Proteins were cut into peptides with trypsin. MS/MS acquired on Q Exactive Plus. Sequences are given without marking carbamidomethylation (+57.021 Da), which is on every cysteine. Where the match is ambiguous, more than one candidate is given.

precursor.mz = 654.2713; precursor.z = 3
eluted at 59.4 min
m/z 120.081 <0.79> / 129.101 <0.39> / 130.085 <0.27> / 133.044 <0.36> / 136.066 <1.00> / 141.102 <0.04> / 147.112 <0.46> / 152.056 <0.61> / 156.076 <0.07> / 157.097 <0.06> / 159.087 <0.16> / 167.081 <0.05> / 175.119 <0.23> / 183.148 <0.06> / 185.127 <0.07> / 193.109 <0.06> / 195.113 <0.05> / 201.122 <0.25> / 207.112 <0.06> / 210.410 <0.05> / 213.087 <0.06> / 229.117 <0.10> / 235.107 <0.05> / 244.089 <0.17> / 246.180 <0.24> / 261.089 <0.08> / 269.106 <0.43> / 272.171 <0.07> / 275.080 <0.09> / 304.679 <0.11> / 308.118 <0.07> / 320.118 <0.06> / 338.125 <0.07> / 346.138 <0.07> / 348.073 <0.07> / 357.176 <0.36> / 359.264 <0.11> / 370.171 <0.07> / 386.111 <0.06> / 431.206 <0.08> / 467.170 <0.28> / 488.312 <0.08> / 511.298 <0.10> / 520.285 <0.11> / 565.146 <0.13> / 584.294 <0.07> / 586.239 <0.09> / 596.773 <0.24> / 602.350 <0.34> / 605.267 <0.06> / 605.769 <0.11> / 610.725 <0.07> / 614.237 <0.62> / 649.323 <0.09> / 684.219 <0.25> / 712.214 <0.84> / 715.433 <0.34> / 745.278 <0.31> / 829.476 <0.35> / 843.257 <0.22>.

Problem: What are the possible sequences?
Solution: HMS(ph)EFMECNLNELVK 99%

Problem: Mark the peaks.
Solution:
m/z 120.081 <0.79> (immonium F) / 129.101 <0.39> (y1-H2O) / 130.085 <0.27> (y1-NH3) / 133.044 <0.36> (immonium C(cam)) / 136.066 <1.00> (?) / 141.102 <0.04> (?) / 147.112 <0.46> (y1) / 152.056 <0.61> (?) / 156.076 <0.07> (?) / 157.097 <0.06> (?) / 159.087 <0.16> (?) / 167.081 <0.05> (?) / 175.119 <0.23> (?) / 183.148 <0.06> (?) / 185.127 <0.07> (?) / 193.109 <0.06> (?) / 195.113 <0.05> (?) / 201.122 <0.25> (?) / 207.112 <0.06> (?) / 210.410 <0.05> (?) / 213.087 <0.06> (?) / 229.117 <0.10> (?) / 235.107 <0.05> (?) / 244.089 <0.17> (?) / 246.180 <0.24> (y2) / 261.089 <0.08> (internal ME) / 269.106 <0.43> (b2) / 272.171 <0.07> (?) / 275.080 <0.09> (internal CN) / 304.679 <0.11> (?) / 308.118 <0.07> (?) / 320.118 <0.06> (?) / 338.125 <0.07> (b3-H3PO4) / 346.138 <0.07> (?) / 348.073 <0.07> (?) / 357.176 <0.36> (internal LNE) / 359.264 <0.11> (y3) / 370.171 <0.07> (?) / 386.111 <0.06> (?) / 431.206 <0.08> (?) / 467.170 <0.28> (b4-H3PO4) / 488.312 <0.08> (?) / 511.298 <0.10> (?) / 520.285 <0.11> (?) / 565.146 <0.13> (b4) / 584.294 <0.07> (?) / 586.239 <0.09> (?) / 596.773 <0.24> (?) / 602.350 <0.34> (y5) / 605.267 <0.06> (?) / 605.769 <0.11> (?) / 610.725 <0.07> (?) / 614.237 <0.62> (b5-H3PO4) / 649.323 <0.09> (?) / 684.219 <0.25> (a5) / 712.214 <0.84> (b5) / 715.433 <0.34> (y6) / 745.278 <0.31> (b6-H3PO4) / 829.476 <0.35> (y7) / 843.257 <0.22> (b6).

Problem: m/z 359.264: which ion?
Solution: The peak at m/z 359.264 belongs to y3, i.e. the last 3 residues (LVK), charge 1+.

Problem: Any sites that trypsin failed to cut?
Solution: None.